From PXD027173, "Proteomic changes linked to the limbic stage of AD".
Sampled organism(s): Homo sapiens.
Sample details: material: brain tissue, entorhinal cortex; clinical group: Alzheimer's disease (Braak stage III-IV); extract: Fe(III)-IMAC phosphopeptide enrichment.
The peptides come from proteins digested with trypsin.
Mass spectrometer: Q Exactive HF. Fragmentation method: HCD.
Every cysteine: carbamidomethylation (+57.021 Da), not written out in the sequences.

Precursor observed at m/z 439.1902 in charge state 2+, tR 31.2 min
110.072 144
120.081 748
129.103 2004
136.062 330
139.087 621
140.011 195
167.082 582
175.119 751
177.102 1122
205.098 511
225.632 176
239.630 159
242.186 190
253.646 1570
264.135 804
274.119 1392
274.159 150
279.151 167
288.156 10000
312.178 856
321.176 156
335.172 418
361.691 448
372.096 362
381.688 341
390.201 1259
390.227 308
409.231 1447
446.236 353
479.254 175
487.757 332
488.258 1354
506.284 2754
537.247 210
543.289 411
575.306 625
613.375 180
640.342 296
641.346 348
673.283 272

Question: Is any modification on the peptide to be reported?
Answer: Yes. The peptide carries the following: phosphorylation on S3.

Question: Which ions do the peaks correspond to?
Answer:
ion	m/z
y1	175.119
y2	312.178
y3	409.231
y4	506.284
y4²⁺	253.646
y5	673.283
b2	205.098
b3	372.096
y5-H3PO4	575.306
y5-H3PO4²⁺	288.156
y6-H3PO4²⁺	361.691
b3-H3PO4	274.119
a2	177.102
prec-H3PO4²⁺	390.201
immonium H	110.072
immonium F	120.081

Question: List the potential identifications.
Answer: GFS[+79.9663]PPHR (99%)

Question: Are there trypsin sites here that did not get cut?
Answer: None present.